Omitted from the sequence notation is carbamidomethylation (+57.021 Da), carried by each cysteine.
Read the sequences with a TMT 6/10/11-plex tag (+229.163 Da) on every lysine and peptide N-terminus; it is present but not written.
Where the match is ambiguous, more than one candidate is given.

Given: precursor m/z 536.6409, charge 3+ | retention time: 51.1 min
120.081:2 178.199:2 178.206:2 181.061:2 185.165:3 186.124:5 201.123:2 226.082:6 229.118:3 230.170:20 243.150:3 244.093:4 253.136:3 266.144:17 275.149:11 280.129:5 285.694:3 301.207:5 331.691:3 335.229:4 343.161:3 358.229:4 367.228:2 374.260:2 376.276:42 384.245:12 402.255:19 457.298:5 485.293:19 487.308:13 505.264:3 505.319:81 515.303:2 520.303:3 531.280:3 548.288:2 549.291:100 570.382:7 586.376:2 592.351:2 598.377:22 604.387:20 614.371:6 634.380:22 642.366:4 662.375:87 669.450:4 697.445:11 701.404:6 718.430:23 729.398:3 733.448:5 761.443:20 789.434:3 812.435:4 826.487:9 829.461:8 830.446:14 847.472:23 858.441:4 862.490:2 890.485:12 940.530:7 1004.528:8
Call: ATM(ox)LVENVEK (high, 99%)
Modifications: oxidation on M3; Chemical formula: C64[13C]8H124N14[15N]2O22S; Calculated monoisotopic mass: 1606.9006 Da; Precursor error: +0.2 ppm; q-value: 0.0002; Source protein: Long-chain-fatty-acid--CoA ligase 5 (Acsl5, Q8JZR0); Protein positions: 191-200; Protein's organism: Mus musculus; Neutral mass: 1606.901 Da; Residues the ladder does not order: none
Ion assignments:
mz,ion
549.291,b(3)
662.375,b(4)
505.319,y(2)
376.276,y(1)
718.430,y(4)
847.472,y(5)
598.377,b(4)-CH4SO
634.380,a(4)
604.387,y(3)
761.443,b(5)
230.170,whole tag
402.255,b(2)
485.293,b(3)-CH4SO
830.446,y(5)-NH3
487.308,y(2)-H2O
890.485,b(6)
384.245,b(2)-H2O
697.445,b(5)-CH4SO
826.487,b(6)-CH4SO
1004.528,b(7)
829.461,y(5)-H2O
940.530,b(7)-CH4SO
701.404,y(4)-NH3
226.082,internal EN-H2O
733.448,a(5)
301.207,b(1)
244.093,internal EN
531.280,b(3)-H2O
229.118,internal VE
343.161,internal VEN
201.123,internal VE-CO
374.260,a(2)
862.490,a(6)
586.376,y(3)-H2O

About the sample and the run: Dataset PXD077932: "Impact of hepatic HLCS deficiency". The sample was obtained from Mus musculus. Conditions of this sample: run type: fraction series; material: liver; genotype: Hlcs floxed; time: 24 h fasted; tmt mix: eGFP-injected control and iCre-injected Hlcs liver knockout; fraction: 13. Proteolytic enzyme: trypsin. Instrument used: Orbitrap Fusion Lumos. Fragmentation used: HCD.